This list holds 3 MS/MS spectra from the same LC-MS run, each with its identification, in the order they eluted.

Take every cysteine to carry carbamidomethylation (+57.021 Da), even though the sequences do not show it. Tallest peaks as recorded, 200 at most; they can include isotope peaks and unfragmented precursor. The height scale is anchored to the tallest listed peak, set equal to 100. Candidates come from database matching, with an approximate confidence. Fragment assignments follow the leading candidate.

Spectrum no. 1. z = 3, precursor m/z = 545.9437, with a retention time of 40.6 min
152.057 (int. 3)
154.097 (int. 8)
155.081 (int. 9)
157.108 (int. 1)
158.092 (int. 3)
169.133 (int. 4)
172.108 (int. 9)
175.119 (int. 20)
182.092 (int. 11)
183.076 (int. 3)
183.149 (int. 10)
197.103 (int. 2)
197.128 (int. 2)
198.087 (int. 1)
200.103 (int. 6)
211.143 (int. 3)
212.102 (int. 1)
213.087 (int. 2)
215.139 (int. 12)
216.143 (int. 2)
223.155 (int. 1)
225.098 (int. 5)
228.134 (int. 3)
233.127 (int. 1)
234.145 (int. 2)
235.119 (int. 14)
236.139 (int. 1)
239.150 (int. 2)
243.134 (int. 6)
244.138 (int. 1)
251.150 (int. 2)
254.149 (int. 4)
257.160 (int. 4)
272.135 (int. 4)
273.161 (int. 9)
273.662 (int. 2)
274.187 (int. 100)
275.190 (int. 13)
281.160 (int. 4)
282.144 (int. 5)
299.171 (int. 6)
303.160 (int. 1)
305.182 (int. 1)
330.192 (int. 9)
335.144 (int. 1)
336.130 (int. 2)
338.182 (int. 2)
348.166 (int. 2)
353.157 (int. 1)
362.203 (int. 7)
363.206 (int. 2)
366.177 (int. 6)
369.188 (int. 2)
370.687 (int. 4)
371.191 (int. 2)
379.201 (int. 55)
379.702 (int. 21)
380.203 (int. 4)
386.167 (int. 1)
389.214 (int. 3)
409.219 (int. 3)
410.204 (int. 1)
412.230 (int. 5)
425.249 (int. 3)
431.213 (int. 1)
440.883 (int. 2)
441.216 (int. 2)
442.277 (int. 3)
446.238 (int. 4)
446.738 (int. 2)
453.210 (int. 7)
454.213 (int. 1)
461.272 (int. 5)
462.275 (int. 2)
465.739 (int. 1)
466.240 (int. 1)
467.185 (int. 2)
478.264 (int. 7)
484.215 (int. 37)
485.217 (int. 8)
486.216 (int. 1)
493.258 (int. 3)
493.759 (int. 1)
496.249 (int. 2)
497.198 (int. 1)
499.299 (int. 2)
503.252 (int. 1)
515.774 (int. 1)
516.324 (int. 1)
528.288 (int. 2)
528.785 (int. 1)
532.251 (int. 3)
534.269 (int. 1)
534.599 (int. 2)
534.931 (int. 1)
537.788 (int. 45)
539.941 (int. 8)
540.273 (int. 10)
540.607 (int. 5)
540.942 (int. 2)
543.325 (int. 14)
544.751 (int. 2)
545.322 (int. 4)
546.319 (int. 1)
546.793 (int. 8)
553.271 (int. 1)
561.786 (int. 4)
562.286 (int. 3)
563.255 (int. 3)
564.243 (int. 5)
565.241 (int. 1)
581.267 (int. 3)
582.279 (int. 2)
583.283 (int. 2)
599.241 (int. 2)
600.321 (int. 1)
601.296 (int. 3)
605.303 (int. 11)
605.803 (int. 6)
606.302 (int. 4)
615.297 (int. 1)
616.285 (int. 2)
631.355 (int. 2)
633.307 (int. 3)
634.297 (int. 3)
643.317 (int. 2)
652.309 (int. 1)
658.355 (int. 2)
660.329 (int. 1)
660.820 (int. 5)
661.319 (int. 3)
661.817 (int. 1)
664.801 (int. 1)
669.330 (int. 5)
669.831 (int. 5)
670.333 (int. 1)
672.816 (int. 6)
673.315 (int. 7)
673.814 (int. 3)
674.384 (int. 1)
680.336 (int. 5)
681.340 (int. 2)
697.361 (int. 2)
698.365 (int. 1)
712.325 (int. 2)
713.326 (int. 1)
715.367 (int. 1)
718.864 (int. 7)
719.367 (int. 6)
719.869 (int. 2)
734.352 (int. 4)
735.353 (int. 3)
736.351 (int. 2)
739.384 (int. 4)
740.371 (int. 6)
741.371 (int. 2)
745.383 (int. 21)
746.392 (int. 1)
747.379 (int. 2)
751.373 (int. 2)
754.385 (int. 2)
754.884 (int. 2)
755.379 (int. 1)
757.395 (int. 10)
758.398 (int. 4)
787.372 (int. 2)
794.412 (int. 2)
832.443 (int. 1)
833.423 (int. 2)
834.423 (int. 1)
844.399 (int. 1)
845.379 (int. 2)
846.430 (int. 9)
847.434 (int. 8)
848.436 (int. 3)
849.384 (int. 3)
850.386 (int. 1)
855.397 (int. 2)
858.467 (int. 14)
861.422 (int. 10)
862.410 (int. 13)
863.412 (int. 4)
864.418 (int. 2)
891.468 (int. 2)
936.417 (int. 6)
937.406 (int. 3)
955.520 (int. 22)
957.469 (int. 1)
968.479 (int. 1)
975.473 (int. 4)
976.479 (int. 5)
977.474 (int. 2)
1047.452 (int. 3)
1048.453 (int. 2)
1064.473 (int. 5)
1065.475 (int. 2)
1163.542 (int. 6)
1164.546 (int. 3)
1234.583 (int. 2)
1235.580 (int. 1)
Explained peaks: {"175.119": "y1", "274.187": "y2", "389.214": "y3", "273.161": "y4^2+", "757.395": "y6", "379.201": "y6^2+", "493.258": "y8^2+", "561.786": "y9^2+", "605.303": "y10^2+", "669.330": "y11^2+", "718.864": "y12^2+", "754.385": "y13^2+", "200.103": "b2", "299.171": "b3", "976.479": "b9", "157.108": "y1-18", "158.092": "y1-17", "257.160": "y2-17", "528.288": "y4-17", "643.317": "y5-17", "739.384": "y6-18", "740.371": "y6-17", "370.687": "y6-17^2+", "855.397": "y7-17", "968.479": "y8-17", "553.271": "y9-17^2+", "660.820": "y11-17^2+", "745.383": "y13-18^2+", "182.092": "b2-18", "183.076": "b2-17", "281.160": "b3-18", "282.144": "b3-17", "409.219": "b4-18", "410.204": "b4-17", "496.249": "b5-18", "633.307": "b6-18", "634.297": "b6-17", "747.379": "b7-17", "861.422": "b8-18", "862.410": "b8-17", "431.213": "b8-18^2+", "672.816": "b12-18^2+", "673.315": "b12-17^2+", "172.108": "a2", "539.941": "precursor-18^3+", "540.273": "precursor-17^3+", "197.103": "internal SH-28", "213.087": "internal DP", "223.155": "internal HL-28", "225.098": "internal SH", "228.134": "internal VQ", "251.150": "internal HL", "272.135": "internal DR", "335.144": "internal QSH-18", "338.182": "internal SHL", "353.157": "internal QSH", "366.177": "internal HLD", "369.188": "internal PDR", "453.210": "internal SHLD", "466.240": "internal QSHL", "484.215": "internal DPDR", "583.283": "internal PDRDV", "273.662": "y4^2+ isotope", "275.190": "y2 isotope", "371.191": "y6-17^2+ isotope", "379.702": "y6^2+ isotope", "380.203": "y6^2+ 2nd isotope", "454.213": "internal SHLD isotope", "485.217": "internal DPDR isotope", "486.216": "internal DPDR 2nd isotope", "493.759": "y8^2+ isotope", "540.607": "precursor-17^3+ isotope", "540.942": "precursor-17^3+ 2nd isotope", "562.286": "y9^2+ isotope", "605.803": "y10^2+ isotope", "606.302": "y10^2+ 2nd isotope", "661.319": "y11-17^2+ isotope", "661.817": "y11-17^2+ 2nd isotope", "669.831": "y11^2+ isotope", "670.333": "y11^2+ 2nd isotope", "673.814": "b12-17^2+ isotope", "719.367": "y12^2+ isotope", "719.869": "y12^2+ 2nd isotope", "741.371": "y6-17 isotope", "754.884": "y13^2+ isotope", "755.379": "y13^2+ 2nd isotope", "758.398": "y6 isotope", "863.412": "b8-17 isotope", "864.418": "b8-17 2nd isotope", "977.474": "b9 isotope"}
Peptide call: QAVQSHLDPDRDVR
Estimated probability: 99%
Molecular formula: C67H110N24O24
From protein: Serine protease, subtilase family (SPOA0205, Q5LL24)
Neutral mass: 1634.809 Da
Apparently also in the isolation window: HPISDTPGLR [z=2] - b2 235.119, y4 442.277, y5 543.325, y6 658.355, y8 858.467, y9 955.520

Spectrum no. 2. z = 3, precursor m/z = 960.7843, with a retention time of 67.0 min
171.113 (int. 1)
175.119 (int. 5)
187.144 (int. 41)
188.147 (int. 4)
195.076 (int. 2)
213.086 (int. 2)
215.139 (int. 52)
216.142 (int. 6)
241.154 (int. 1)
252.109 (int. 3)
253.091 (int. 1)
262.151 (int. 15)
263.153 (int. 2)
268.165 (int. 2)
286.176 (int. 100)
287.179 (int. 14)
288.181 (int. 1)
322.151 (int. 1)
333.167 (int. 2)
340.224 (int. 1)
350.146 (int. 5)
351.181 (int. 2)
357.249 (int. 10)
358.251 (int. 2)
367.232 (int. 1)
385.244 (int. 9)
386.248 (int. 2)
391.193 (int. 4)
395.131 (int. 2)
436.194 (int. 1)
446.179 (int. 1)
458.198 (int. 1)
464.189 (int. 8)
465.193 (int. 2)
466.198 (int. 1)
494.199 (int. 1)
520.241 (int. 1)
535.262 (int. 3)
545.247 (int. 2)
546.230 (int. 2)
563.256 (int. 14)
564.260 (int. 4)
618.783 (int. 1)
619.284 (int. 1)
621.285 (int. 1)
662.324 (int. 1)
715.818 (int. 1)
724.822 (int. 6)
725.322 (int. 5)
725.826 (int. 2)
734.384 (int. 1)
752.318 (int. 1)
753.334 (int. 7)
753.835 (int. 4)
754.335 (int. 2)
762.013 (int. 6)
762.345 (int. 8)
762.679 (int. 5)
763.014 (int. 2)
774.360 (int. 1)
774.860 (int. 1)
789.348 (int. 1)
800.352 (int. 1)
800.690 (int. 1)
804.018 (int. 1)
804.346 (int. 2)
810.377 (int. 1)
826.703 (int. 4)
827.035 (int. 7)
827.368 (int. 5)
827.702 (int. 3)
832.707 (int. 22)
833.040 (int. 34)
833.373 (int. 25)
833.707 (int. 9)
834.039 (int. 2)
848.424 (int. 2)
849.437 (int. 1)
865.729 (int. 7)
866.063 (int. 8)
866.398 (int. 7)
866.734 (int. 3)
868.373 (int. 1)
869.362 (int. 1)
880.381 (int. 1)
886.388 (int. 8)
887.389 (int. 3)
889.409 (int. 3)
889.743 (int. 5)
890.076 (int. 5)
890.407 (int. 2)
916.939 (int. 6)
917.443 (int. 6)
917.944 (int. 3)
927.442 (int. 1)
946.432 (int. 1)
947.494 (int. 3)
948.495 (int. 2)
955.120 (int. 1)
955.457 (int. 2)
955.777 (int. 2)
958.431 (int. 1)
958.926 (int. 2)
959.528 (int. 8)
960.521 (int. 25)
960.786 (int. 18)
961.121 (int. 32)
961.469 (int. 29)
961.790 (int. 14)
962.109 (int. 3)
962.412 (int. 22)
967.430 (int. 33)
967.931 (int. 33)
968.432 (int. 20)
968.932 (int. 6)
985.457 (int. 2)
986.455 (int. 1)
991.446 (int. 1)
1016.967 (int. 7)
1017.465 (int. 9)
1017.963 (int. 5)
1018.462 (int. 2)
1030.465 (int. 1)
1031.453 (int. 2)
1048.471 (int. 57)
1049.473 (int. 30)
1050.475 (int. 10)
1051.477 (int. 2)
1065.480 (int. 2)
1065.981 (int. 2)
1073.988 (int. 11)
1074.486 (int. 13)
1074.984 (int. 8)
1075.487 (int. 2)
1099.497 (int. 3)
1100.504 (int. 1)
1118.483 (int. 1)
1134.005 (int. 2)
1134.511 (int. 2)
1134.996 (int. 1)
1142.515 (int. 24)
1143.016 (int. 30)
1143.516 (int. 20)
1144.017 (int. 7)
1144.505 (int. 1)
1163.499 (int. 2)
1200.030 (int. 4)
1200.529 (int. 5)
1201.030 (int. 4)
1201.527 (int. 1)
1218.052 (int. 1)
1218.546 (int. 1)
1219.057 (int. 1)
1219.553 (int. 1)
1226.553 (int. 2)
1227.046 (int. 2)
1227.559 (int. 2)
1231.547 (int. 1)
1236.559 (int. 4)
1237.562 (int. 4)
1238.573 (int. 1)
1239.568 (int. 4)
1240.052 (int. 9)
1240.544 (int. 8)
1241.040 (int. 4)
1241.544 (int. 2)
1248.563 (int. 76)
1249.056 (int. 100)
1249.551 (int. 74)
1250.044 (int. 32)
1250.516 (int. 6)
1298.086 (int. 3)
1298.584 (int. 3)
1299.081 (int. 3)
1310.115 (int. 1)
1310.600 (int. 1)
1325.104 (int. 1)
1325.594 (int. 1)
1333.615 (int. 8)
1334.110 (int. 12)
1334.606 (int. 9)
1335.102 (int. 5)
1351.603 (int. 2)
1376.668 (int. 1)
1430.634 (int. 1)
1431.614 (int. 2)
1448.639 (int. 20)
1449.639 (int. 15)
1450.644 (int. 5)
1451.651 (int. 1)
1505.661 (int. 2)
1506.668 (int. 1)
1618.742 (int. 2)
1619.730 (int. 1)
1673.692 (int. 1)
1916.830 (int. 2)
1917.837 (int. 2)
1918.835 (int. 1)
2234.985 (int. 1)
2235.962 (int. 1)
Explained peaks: {"175.119": "y1", "262.151": "y2", "391.193": "y3", "520.241": "y4", "621.285": "y5", "752.318": "y6", "880.381": "y7", "1048.471": "y9", "1163.499": "y10", "1448.639": "y12", "724.822": "y12^2+", "1505.661": "y13", "753.334": "y13^2+", "868.373": "y15^2+", "967.430": "y17^2+", "1016.967": "y18^2+", "1073.988": "y19^2+", "1142.515": "y20^2+", "1200.030": "y21^2+", "1248.563": "y22^2+", "1298.086": "y23^2+", "865.729": "y23^3+", "1333.615": "y24^2+", "889.409": "y24^3+", "215.139": "b2", "286.176": "b3", "385.244": "b4", "734.384": "b7", "848.424": "b8", "947.494": "b9", "916.939": "b17^2+", "252.109": "y4-17^2+", "1030.465": "y9-18", "1031.453": "y9-17", "1430.634": "y12-18", "1431.614": "y12-17", "715.818": "y12-18^2+", "1916.830": "y17-17", "958.431": "y17-18^2+", "958.926": "y17-17^2+", "1065.480": "y19-17^2+", "1134.005": "y20-17^2+", "1240.052": "y22-17^2+", "1325.104": "y24-17^2+", "268.165": "b3-18", "367.232": "b4-18", "187.144": "a2", "357.249": "a4", "960.786": "precursor^3+", "171.113": "internal AV", "213.086": "internal PD", "253.091": "internal DH", "350.146": "internal PDH", "458.198": "internal GRED", "464.189": "internal PDHN", "563.256": "internal PDHNV", "188.147": "a2 isotope", "216.142": "b2 isotope", "263.153": "y2 isotope", "287.179": "b3 isotope", "288.181": "b3 2nd isotope", "358.251": "a4 isotope", "386.248": "b4 isotope", "465.193": "internal PDHN isotope", "466.198": "internal PDHN 2nd isotope", "564.260": "internal PDHNV isotope", "725.322": "y12^2+ isotope", "725.826": "y12^2+ 2nd isotope", "753.835": "y13^2+ isotope", "754.335": "y13^2+ 2nd isotope", "866.063": "y23^3+ isotope", "866.398": "y23^3+ 2nd isotope", "866.734": "y23^3+ 3rd isotope", "889.743": "y24^3+ isotope", "890.076": "y24^3+ 2nd isotope", "890.407": "y24^3+ 3rd isotope", "917.443": "b17^2+ isotope", "917.944": "b17^2+ 2nd isotope", "948.495": "b9 isotope", "961.121": "precursor^3+ isotope", "967.931": "y17^2+ isotope", "968.432": "y17^2+ 2nd isotope", "968.932": "y17^2+ 3rd isotope", "1017.465": "y18^2+ isotope", "1017.963": "y18^2+ 2nd isotope", "1018.462": "y18^2+ 3rd isotope", "1049.473": "y9 isotope", "1050.475": "y9 2nd isotope", "1051.477": "y9 3rd isotope", "1065.981": "y19-17^2+ isotope", "1074.486": "y19^2+ isotope", "1074.984": "y19^2+ 2nd isotope", "1075.487": "y19^2+ 3rd isotope", "1134.511": "y20-17^2+ isotope", "1143.016": "y20^2+ isotope", "1143.516": "y20^2+ 2nd isotope", "1144.017": "y20^2+ 3rd isotope", "1200.529": "y21^2+ isotope", "1201.030": "y21^2+ 2nd isotope", "1201.527": "y21^2+ 3rd isotope", "1240.544": "y22-17^2+ isotope", "1241.040": "y22-17^2+ 2nd isotope", "1241.544": "y22-17^2+ 3rd isotope", "1249.056": "y22^2+ isotope", "1249.551": "y22^2+ 2nd isotope", "1250.044": "y22^2+ 3rd isotope", "1298.584": "y23^2+ isotope", "1299.081": "y23^2+ 2nd isotope", "1334.110": "y24^2+ isotope", "1334.606": "y24^2+ 2nd isotope", "1335.102": "y24^2+ 3rd isotope", "1449.639": "y12 isotope", "1450.644": "y12 2nd isotope", "1451.651": "y12 3rd isotope", "1506.668": "y13 isotope", "1917.837": "y17-17 isotope", "1918.835": "y17-17 2nd isotope"}
Peptide call: TIAVPDHNVPTTEGREDPAQMTEESR
Estimated probability: 99%
Molecular formula: C118H190N36O46S
From protein: 3-isopropylmalate dehydratase large subunit (leuC, Q5LX06)
Neutral mass: 2879.331 Da

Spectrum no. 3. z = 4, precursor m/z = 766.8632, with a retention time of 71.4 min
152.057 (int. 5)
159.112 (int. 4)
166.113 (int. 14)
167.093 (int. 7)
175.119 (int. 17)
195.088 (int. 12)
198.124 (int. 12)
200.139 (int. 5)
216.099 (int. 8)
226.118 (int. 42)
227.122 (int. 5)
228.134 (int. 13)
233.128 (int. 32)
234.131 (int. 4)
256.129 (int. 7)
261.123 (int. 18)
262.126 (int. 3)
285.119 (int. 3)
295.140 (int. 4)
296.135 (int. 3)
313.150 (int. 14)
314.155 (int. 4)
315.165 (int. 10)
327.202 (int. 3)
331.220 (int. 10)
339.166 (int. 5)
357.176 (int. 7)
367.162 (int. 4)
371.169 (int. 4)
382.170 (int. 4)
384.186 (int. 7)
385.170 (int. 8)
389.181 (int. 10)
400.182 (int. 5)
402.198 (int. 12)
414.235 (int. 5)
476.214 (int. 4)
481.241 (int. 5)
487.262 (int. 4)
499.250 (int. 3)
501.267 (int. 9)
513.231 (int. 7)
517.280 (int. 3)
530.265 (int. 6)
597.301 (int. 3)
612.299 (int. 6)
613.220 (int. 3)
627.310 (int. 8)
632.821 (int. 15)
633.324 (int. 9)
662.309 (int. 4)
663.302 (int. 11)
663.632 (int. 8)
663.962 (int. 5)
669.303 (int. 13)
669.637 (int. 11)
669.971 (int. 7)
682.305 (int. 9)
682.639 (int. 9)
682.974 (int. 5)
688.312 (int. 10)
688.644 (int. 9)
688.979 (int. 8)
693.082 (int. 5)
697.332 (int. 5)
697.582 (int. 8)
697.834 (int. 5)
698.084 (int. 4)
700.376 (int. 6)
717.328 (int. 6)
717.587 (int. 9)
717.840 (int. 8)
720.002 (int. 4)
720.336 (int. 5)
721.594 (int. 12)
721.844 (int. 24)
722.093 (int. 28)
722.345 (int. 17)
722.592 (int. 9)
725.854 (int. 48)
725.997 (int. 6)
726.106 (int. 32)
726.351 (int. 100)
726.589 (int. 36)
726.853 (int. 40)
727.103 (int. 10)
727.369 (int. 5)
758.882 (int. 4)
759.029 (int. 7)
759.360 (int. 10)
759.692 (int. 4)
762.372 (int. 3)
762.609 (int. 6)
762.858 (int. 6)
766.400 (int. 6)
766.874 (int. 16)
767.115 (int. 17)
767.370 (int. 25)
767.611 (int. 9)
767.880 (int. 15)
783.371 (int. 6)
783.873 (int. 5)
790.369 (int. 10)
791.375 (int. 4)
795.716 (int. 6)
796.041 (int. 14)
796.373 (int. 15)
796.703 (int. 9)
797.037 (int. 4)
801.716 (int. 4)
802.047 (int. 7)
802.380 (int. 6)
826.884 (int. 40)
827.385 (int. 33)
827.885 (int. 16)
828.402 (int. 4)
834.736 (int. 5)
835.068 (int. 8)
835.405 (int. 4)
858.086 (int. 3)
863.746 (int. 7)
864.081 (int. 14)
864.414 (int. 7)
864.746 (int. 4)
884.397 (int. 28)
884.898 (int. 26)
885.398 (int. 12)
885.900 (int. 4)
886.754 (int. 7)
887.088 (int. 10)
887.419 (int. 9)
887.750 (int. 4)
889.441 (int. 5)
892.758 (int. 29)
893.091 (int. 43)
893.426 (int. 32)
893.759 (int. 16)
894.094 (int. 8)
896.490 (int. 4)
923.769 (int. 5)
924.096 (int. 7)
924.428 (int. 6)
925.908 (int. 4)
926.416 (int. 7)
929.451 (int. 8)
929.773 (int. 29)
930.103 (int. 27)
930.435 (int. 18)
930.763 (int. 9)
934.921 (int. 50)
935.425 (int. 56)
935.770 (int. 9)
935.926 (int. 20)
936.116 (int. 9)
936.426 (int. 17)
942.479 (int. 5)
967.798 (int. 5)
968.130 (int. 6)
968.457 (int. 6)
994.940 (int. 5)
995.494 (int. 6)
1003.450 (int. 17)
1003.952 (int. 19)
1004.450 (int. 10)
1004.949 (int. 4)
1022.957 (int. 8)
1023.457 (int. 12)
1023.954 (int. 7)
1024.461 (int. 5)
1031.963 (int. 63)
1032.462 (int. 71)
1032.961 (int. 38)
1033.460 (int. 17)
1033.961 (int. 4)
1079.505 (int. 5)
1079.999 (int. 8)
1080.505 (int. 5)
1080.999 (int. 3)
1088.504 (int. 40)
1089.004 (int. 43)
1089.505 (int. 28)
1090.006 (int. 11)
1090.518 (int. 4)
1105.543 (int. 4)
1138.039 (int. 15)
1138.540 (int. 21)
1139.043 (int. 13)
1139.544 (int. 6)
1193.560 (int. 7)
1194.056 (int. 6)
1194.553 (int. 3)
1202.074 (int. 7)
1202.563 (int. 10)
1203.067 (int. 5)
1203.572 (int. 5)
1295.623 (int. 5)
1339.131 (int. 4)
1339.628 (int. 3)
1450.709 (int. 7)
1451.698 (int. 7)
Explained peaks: {"175.119": "y1", "331.220": "y2", "166.113": "y2^2+", "597.301": "y10^2+", "632.821": "y11^2+", "1450.709": "y13", "725.854": "y13^2+", "783.371": "y14^2+", "826.884": "y15^2+", "884.397": "y16^2+", "934.921": "y17^2+", "1003.450": "y18^2+", "669.303": "y18^3+", "1031.963": "y19^2+", "688.312": "y19^3+", "1088.504": "y20^2+", "1138.039": "y21^2+", "759.029": "y21^3+", "1202.074": "y22^2+", "801.716": "y22^3+", "834.736": "y23^3+", "863.746": "y24^3+", "892.758": "y25^3+", "967.798": "y27^3+", "261.123": "b2", "389.181": "b3", "476.214": "b4", "662.309": "b6", "790.369": "b7", "889.441": "b8", "530.265": "y4-17", "700.376": "y6-17", "942.479": "y8-17", "1105.543": "y9-17", "925.908": "y17-18^2+", "926.416": "y17-17^2+", "994.940": "y18-17^2+", "1022.957": "y19-18^2+", "1023.457": "y19-17^2+", "1079.505": "y20-18^2+", "1079.999": "y20-17^2+", "1193.560": "y22-17^2+", "371.169": "b3-18", "233.128": "a2", "762.609": "precursor-17^4+", "167.093": "internal GH-28", "195.088": "internal GH", "198.124": "internal PQ-28", "200.139": "internal VQ-28", "216.099": "internal QS", "226.118": "internal PQ", "228.134": "internal VQ", "295.140": "internal PQS-18", "296.135": "internal GHT", "313.150": "internal PQS", "315.165": "internal SVQ", "327.202": "internal VQV", "400.182": "internal PQSS", "402.198": "internal QSSV", "414.235": "internal SVQV", "499.250": "internal PQSSV", "627.310": "internal PQSSVQ", "227.122": "internal PQ isotope", "234.131": "a2 isotope", "262.126": "b2 isotope", "314.155": "internal PQS isotope", "633.324": "y11^2+ isotope", "669.637": "y18^3+ isotope", "669.971": "y18^3+ 2nd isotope", "688.644": "y19^3+ isotope", "688.979": "y19^3+ 2nd isotope", "759.360": "y21^3+ isotope", "759.692": "y21^3+ 2nd isotope", "762.858": "precursor-17^4+ isotope", "783.873": "y14^2+ isotope", "791.375": "b7 isotope", "802.047": "y22^3+ isotope", "802.380": "y22^3+ 2nd isotope", "827.385": "y15^2+ isotope", "827.885": "y15^2+ 2nd isotope", "835.068": "y23^3+ isotope", "835.405": "y23^3+ 2nd isotope", "864.081": "y24^3+ isotope", "864.414": "y24^3+ 2nd isotope", "864.746": "y24^3+ 3rd isotope", "884.898": "y16^2+ isotope", "885.398": "y16^2+ 2nd isotope", "885.900": "y16^2+ 3rd isotope", "893.091": "y25^3+ isotope", "893.426": "y25^3+ 2nd isotope", "893.759": "y25^3+ 3rd isotope", "935.425": "y17^2+ isotope", "935.926": "y17^2+ 2nd isotope", "936.426": "y17^2+ 3rd isotope", "968.130": "y27^3+ isotope", "968.457": "y27^3+ 2nd isotope", "1003.952": "y18^2+ isotope", "1004.450": "y18^2+ 2nd isotope", "1004.949": "y18^2+ 3rd isotope", "1023.954": "y19-17^2+ isotope", "1024.461": "y19-17^2+ 2nd isotope", "1032.462": "y19^2+ isotope", "1032.961": "y19^2+ 2nd isotope", "1033.460": "y19^2+ 3rd isotope", "1080.505": "y20-17^2+ isotope", "1080.999": "y20-17^2+ 2nd isotope", "1089.004": "y20^2+ isotope", "1089.505": "y20^2+ 2nd isotope", "1090.006": "y20^2+ 3rd isotope", "1138.540": "y21^2+ isotope", "1139.043": "y21^2+ 2nd isotope", "1139.544": "y21^2+ 3rd isotope", "1194.056": "y22-17^2+ isotope", "1194.553": "y22-17^2+ 2nd isotope"}
Peptide call: YPQSSVQVIGHTDSDGEAAYNQGLSERR
Estimated probability: 99%
Molecular formula: C128H198N40O48
From protein: OmpA domain protein (SPO3576, Q5LMI7)
Neutral mass: 3063.424 Da

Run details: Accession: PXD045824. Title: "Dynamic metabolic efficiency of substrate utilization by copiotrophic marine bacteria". Species in the dataset: Alteromonas macleodii and Ruegeria pomeroyi DSS-3. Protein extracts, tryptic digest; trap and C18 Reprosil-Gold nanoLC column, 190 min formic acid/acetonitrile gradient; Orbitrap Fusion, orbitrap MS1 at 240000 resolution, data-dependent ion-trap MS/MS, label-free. Sample conditions: strain: DSS-3; material: cells; medium: glucose + acetate. Cleaved with trypsin. Analysis was carried out on Orbitrap Fusion.